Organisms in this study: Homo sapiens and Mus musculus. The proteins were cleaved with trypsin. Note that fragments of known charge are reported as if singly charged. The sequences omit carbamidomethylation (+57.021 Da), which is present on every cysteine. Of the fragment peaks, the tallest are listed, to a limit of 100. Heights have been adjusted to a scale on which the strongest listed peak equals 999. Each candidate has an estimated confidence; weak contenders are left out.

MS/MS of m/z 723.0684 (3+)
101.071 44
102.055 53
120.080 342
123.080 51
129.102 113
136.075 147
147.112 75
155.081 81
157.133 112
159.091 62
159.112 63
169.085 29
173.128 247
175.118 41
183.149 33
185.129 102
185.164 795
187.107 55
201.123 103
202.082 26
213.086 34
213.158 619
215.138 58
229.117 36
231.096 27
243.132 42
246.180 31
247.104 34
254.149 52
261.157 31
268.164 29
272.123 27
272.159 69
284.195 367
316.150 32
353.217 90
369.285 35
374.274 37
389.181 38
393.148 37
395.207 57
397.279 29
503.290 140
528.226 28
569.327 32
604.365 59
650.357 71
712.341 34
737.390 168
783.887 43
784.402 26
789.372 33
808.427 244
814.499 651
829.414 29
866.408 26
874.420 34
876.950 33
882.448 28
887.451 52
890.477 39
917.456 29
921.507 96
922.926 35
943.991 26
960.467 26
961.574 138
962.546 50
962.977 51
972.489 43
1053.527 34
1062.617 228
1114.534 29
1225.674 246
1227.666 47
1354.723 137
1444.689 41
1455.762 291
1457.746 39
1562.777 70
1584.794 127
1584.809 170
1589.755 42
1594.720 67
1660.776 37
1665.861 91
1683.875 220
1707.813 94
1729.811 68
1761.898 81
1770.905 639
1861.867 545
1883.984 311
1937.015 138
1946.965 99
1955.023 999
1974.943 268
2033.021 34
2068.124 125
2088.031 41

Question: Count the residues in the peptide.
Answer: 19 residues long.

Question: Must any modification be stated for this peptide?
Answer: No, there is none to report.

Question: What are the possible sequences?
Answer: VLALSVETEYTFPLTEKVK
Match confidence: 99%
Alternative assignments: none

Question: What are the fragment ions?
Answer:
- y1, 147.112
- y2, 246.180
- y3, 374.274
- y5, 604.365
- y7, 814.499
- y8, 961.574
- y9, 1062.617
- y10, 1225.674
- y11, 1354.723
- y12, 1455.762
- y13, 1584.809
- y14, 1683.875
- y15, 1770.905
- y16, 1883.984
- y17, 1955.023
- y18, 2068.124
- b2, 213.158
- b3, 284.195
- b4, 397.279
- y1-H2O, 129.102
- y13-NH3++, 784.402
- y14-H2O, 1665.861
- y15-H2O++, 876.950
- y17-H2O, 1937.015
- a2, 185.164
- a4, 369.285
- int LA-CO, 157.133
- int SV-CO, 159.112
- int LS-CO, 173.128
- int LA, 185.129
- int SV, 187.107
- int LS, 201.123
- int ET-H2O, 213.086
- int LT, 215.138
- int VE, 229.117
- int ET, 231.096
- int ALS-H2O, 254.149
- int ALS, 272.159
- int SVE, 316.150
- int PLTEK, 569.327
- imm(E), 102.055
- imm(F), 120.080
- imm(Y), 136.075

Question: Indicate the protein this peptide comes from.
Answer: Large ribosomal subunit protein uL10 (Rplp0, P14869, Mus musculus), residues 248 to 266.

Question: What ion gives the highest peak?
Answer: m/z 1955.023 is due to y17, that is, the last 17 residues (ALSVETEYTFPLTEKVK), charge 1+.

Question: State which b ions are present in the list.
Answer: b2, b3 and b4.

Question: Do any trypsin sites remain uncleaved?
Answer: Missed cleavage count: 1; located after K17.